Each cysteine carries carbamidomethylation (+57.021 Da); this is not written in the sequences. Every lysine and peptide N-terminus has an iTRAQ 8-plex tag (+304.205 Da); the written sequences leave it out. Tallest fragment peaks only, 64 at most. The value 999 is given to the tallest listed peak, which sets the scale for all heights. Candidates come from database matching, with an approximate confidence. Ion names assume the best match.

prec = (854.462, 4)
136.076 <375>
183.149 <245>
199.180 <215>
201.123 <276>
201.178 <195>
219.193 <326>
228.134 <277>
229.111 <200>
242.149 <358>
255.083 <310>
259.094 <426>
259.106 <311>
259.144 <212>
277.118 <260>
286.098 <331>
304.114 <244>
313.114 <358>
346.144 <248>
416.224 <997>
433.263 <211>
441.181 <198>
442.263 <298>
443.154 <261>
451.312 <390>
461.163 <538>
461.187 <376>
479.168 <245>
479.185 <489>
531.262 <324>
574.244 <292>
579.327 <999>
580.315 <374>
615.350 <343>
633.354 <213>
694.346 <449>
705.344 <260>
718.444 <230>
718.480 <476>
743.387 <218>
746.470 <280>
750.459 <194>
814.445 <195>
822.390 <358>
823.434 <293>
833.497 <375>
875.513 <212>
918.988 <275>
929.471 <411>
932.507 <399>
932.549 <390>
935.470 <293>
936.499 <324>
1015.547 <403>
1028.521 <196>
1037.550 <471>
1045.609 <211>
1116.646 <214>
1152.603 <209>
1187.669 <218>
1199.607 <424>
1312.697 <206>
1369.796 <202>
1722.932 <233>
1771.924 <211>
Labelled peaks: 416.224: y4, 531.262: y5, 814.445: y8, 929.471: y9, 1028.521: y10, 1015.547: b6, 1152.603: b7, 633.354: b8^2, 1722.932: b12, 918.988: b13^2
Putative IDs: {"HAM[Oxidation]EIIHLLTDQNPIQVIVDAVIN[Deamidated]SGPR": "90%"}
PTMs: oxidation on M3 and deamidation on N24
Molecular formula: C143[13C]7H248N41[15N]O46S
Monoisotopic mass: 3413.8284 Da
Cleavages seen: 10 of 27
Protein match: RING-type E3 ubiquitin transferase (Ahy_A06g026917, A0A445CM38)
Residues: 162-189

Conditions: The sample is from Arachis hypogaea. The sample: run type: fraction series; material: shell; extract: high-pH reversed-phase peptide fraction; itraq channels: mixed treatment conditions. The protein sample was treated with trypsin for digestion. MS instrument: TripleTOF 5600.